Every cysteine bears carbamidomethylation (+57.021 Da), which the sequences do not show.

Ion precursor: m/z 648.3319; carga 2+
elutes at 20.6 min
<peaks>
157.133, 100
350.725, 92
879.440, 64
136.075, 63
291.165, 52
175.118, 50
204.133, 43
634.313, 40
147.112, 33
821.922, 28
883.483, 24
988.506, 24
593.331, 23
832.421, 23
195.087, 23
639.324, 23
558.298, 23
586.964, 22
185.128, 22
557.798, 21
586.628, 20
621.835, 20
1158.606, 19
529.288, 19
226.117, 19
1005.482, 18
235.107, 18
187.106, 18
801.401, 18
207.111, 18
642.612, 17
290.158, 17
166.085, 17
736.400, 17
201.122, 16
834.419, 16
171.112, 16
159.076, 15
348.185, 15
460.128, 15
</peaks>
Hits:
  HGIGVENLQGSGK: strong
PTMs: none | Molecular formula: C54H90N18O19 | Calculated monoisotopic mass: 1294.6630 Da | Precursor mass error: -10.6 ppm | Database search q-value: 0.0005 | From protein: Acetyl-coa carboxylase (ACC1, B7G7S4) | Residues: 1588-1600 | Species: Phaeodactylum tricornutum | Precursor neutral mass: 1294.649 Da | Stretches of unproven order: G4-Q9
Assignments: 147.112 is y1, 187.106 is y2-NH3, 195.087 is b2, 204.133 is y2, 290.158 is b3-H2O, 291.165 is y3, 348.185 is y4, 639.324 is prec-H2O^2, 988.506 is y10, 1158.606 is y12

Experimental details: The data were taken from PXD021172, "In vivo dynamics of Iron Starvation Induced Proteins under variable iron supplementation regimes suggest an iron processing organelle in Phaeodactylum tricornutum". organism=Phaeodactylum tricornutum. Conditions of this sample: material: cells. The enzyme used for digestion was trypsin. Instrument | Q Exactive Plus.